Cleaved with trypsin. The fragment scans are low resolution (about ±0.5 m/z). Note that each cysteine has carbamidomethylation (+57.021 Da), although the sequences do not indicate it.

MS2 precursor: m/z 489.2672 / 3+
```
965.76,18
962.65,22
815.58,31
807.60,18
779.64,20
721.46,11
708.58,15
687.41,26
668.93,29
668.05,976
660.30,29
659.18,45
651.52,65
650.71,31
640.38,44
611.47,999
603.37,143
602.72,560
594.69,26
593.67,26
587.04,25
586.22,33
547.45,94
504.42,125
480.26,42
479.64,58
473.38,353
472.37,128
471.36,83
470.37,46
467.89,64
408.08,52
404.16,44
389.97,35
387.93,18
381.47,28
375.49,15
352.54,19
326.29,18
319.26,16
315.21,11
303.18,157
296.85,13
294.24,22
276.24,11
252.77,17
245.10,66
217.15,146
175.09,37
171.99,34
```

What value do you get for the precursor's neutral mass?
(m/z − 1.00728) × 3 = 1464.780 Da.

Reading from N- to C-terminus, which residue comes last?
Lysine (K)

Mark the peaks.
294.24: y2
504.42: y4
547.45: y9^2+
611.47: y10^2+
668.05: y11^2+
245.10: b2
687.41: b6
815.58: b7
962.65: b8
217.15: a2

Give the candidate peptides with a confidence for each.
MLQKGEQFPIFK, probability 99%

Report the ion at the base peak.
The peak at m/z 611.47 belongs to y10^2+, i.e. the last 10 residues (QKGEQFPIFK), charge 2+.

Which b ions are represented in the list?
b2, b6, b7 and b8.